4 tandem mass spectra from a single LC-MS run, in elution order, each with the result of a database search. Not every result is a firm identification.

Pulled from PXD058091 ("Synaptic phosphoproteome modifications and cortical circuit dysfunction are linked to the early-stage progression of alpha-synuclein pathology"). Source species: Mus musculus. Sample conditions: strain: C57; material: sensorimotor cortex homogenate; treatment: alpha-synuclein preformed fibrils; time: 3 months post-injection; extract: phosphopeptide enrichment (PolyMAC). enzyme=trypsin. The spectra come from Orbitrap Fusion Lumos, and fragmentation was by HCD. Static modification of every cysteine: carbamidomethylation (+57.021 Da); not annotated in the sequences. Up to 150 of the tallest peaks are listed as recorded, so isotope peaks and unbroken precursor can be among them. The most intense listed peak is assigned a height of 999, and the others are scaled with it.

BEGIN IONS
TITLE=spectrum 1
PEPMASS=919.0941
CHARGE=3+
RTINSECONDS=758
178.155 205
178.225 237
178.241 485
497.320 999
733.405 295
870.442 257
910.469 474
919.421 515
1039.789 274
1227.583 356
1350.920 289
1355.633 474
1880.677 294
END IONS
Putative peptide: KGASREPGEEADKPS[Phospho]PEPGSGDPKPR
Probability correct: 0.55
Other possibilities: KGAS[Phospho]REPGEEADKPSPEPGSGDPKPR (prob. 0.05); none of these (prob. 0.40)
Marked peaks for the first candidate: 497.320: y4; 910.469: y9; 1227.583: b12; 1355.633: b13

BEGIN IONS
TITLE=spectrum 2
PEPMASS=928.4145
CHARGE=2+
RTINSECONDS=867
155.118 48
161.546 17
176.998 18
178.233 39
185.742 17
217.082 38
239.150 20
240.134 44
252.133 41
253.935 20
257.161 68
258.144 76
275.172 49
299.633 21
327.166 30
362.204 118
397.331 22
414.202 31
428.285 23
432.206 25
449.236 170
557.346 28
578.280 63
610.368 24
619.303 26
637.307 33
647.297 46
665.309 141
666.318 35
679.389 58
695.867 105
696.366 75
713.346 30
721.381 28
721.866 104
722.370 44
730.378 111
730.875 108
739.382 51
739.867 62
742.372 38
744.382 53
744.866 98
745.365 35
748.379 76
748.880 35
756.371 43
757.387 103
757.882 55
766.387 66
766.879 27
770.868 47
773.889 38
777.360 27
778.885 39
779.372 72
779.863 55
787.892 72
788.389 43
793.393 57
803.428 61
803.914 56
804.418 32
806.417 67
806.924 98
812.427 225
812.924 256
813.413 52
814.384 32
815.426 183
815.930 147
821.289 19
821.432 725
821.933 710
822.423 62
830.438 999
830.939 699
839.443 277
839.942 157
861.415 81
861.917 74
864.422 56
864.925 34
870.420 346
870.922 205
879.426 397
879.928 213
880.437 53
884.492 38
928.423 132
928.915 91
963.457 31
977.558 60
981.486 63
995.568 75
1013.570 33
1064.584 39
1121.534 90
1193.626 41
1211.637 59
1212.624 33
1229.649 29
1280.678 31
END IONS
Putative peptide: LSS[Phospho]LRAS[Phospho]TSKSESSQK
Probability correct: 0.45
Other possibilities: LS[Phospho]SLRAS[Phospho]TSKSESSQK (prob. 0.45)
Marked peaks for the first candidate: 275.172: y2; 362.204: y3; 449.236: y4; 578.280: y5; 665.309: y6; 981.486: y9; 637.307: b5; 257.161: y2-H2O; 258.144: y2-NH3; 432.206: y4-NH3; 647.297: y6-H2O; 1121.534: y11-H3PO4; 695.867: y13-H3PO4^2; 779.372: y14-H3PO4^2; 619.303: b5-H2O; 610.368: b6-H3PO4; 777.360: b7-H3PO4; 879.426: parent-H3PO4^2; 666.318: y6 iso1; 696.366: y13-H3PO4^2 iso1; 879.928: parent-H3PO4^2 iso1; 880.437: parent-H3PO4^2 iso2

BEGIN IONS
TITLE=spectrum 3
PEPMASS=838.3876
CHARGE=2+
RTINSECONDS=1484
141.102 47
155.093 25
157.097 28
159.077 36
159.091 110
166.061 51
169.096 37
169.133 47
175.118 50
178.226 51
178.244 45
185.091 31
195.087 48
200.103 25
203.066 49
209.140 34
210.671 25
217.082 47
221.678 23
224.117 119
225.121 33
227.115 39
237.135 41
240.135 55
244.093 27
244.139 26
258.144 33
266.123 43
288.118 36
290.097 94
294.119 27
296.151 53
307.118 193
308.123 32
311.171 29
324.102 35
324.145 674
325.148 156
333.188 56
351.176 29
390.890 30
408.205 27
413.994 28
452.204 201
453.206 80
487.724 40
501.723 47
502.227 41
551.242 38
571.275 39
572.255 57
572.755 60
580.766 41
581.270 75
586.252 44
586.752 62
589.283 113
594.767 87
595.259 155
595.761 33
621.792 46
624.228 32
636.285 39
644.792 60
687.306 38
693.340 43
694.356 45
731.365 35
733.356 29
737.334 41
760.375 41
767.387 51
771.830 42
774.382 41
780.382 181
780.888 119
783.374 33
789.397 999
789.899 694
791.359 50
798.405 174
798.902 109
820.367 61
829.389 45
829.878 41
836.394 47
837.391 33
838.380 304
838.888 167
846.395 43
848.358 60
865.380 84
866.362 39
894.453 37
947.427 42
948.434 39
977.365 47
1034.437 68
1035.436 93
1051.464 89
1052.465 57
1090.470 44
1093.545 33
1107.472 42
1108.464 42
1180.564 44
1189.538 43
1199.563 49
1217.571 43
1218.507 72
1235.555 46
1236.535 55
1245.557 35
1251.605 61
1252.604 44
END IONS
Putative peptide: S[Phospho]RTASGSSVTSLEGTR
Probability correct: 0.60
Other possibilities: SRT[Phospho]ASGSSVTSLEGTR (prob. 0.35)
Marked peaks for the first candidate: 175.118: y1; 333.188: y3; 1093.545: y11; 1180.564: y12; 1251.605: y13; 324.102: b2; 551.242: b11^2; 408.205: b9-H3PO4^2; 789.397: parent-H3PO4^2; 829.389: parent-H2O^2; 829.878: parent-NH3^2; 838.380: parent^2; 288.118: internal EGT; 789.899: parent-H3PO4^2 iso1; 838.888: parent^2 iso1; 1252.604: y13 iso1

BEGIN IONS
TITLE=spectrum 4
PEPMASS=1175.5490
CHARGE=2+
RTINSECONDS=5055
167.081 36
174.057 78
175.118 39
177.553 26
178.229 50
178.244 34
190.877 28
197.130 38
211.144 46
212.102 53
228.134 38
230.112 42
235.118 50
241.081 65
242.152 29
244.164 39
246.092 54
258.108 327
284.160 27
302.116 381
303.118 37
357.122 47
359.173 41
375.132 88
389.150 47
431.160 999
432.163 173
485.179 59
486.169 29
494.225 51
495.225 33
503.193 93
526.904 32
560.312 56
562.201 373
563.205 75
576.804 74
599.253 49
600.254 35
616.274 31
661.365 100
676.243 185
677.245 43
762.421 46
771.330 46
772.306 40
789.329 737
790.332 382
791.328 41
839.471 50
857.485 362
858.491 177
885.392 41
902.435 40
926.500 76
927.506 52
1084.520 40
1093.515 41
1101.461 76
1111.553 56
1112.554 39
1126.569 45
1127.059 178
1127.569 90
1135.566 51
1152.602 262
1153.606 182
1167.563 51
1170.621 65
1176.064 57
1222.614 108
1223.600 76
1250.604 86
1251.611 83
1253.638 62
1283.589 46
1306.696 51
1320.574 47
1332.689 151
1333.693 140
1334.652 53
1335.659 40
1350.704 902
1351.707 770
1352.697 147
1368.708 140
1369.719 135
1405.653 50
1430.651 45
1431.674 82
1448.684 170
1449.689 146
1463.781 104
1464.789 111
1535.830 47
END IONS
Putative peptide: [Acetyl]-MQEMNLLPTPES[Phospho]PVTRQEK
Probability correct: 0.99
Intensity explained: 71% | Bonds covered: 10 of 18
Marked peaks: 560.312: y4; 661.365: y5; 857.485: y7; 1448.684: y12; 174.057: b1; 302.116: b2; 431.160: b3; 562.201: b4; 676.243: b5; 789.329: b6; 839.471: y7-H2O; 926.500: y8-H3PO4; 1152.602: y10-H3PO4; 576.804: y10-H3PO4^2; 1253.638: y11-H3PO4; 1350.704: y12-H3PO4; 1463.781: y13-H3PO4; 772.306: b6-NH3; 885.392: b7-NH3; 1126.569: parent-H3PO4^2; 197.130: internal PV; 211.144: internal LP; 228.134: internal NL; 230.112: internal QE-CO; 246.092: internal MN; 258.108: internal QE; 357.122: internal EMN-H2O; 359.173: internal MNL; 375.132: internal EMN; 389.150: internal QEM; 503.193: internal QEMN; 303.118: b2 iso1; 432.163: b3 iso1; 563.205: b4 iso1; 677.245: b5 iso1; 790.332: b6 iso1; 858.491: y7 iso1; 927.506: y8-H3PO4 iso1; 1153.606: y10-H3PO4 iso1; 1351.707: y12-H3PO4 iso1; 1449.689: y12 iso1; 1464.789: y13-H3PO4 iso1